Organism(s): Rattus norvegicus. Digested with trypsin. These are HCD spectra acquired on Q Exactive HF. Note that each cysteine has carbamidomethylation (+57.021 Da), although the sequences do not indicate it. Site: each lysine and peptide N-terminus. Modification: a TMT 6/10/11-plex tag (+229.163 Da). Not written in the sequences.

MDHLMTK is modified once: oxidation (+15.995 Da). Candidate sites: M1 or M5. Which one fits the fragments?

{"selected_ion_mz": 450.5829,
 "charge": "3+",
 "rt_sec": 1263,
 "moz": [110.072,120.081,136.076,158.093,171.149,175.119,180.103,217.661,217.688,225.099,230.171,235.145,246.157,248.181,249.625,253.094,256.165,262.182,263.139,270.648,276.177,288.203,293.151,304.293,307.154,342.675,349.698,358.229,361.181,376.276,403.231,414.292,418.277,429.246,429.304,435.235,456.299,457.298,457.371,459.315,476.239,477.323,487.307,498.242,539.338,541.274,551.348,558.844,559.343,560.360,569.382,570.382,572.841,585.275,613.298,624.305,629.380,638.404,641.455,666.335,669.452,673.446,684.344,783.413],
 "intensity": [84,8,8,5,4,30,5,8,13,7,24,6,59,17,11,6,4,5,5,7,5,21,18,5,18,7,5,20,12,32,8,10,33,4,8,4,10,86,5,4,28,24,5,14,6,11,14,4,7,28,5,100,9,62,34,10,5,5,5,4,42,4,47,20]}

The signal assigned to b3 2+ at 307.154, b2 at 476.239 and b3 at 613.298 is compatible with M5 and not with M1. So it is M5: MDHLM(+15.99)TK.

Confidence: 90%
Explained peaks: 110.072 imm H, 613.298 b3, 376.276 y1, 476.239 b2, 560.360 y3-CH4SO, 230.171 intact tag, 477.323 y2, 307.154 b3 2+, 429.246 y5-NH3 2+, 459.315 y2-H2O, 673.446 y4-CH4SO